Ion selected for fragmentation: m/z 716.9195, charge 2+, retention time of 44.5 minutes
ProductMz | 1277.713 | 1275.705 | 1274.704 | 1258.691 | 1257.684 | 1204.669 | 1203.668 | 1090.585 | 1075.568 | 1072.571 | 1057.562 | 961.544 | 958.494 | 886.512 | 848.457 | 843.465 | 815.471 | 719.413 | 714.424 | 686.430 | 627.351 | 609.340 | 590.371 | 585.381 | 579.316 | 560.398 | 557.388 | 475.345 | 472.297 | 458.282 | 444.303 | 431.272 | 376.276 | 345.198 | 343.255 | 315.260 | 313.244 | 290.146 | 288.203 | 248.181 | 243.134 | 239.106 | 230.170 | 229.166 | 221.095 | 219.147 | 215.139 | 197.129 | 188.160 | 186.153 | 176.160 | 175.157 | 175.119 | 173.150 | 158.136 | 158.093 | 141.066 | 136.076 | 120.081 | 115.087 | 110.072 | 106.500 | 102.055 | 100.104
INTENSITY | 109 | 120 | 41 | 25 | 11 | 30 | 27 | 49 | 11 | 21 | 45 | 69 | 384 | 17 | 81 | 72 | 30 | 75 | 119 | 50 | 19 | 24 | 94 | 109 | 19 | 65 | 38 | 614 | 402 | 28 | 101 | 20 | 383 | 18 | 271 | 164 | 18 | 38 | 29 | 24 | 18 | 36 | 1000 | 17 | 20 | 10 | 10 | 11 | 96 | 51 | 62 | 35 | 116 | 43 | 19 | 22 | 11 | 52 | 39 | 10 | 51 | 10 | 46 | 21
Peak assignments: [(102.055, "imm. E"), (215.139, "internal EL-CO"), (230.170, "whole tag"), (243.134, "internal EL"), (315.260, "a_1"), (343.255, "b_1"), (376.276, "y_1"), (444.303, "a_2"), (472.297, "b_2"), (475.345, "y_2"), (557.388, "a_3"), (585.381, "b_3"), (590.371, "y_3"), (686.430, "a_4"), (714.424, "b_4"), (719.413, "y_4"), (815.471, "a_5"), (843.465, "b_5"), (848.457, "y_5"), (958.494, "b_6"), (961.544, "y_6"), (1057.562, "b_7"), (1072.571, "y_7-H2O"), (1090.585, "y_7")]
Rank 1: [TMT6plex]-LELEEDVK[TMT6plex] (99%)
Modifications: a TMT 6/10/11-plex tag on the N-terminus and a TMT 6/10/11-plex tag on K8; Elemental formula: C58[13C]8H111N11[15N]2O21; Calculated mass: 1431.8227 Da; Mass error: +1.2 ppm; Matched intensity: 75%; Backbone bonds with an ion: 7 of 7; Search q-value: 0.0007; From protein: Integral membrane protein 2C (Itm2c, Q91VK4); Protein positions: 114-121; Taxon: Mus musculus; Precursor neutral mass: 1431.824 Da; Stretches of unproven order: none

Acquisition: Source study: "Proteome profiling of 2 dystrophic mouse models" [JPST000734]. The sample comes from Mus musculus. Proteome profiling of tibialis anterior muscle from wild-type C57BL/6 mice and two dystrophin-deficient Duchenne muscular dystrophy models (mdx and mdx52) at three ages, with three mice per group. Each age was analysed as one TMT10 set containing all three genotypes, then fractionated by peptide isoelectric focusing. Sample conditions: strain: C57BL/6 background; material: tibialis anterior muscle; health: mixed: healthy and Duchenne muscular dystrophy models; multiplexed genotypes: wild type, mdx, mdx52 (3 mice each); fraction: IEF fraction 21. Digestion enzyme: trypsin. Acquisition: HCD on Q Exactive.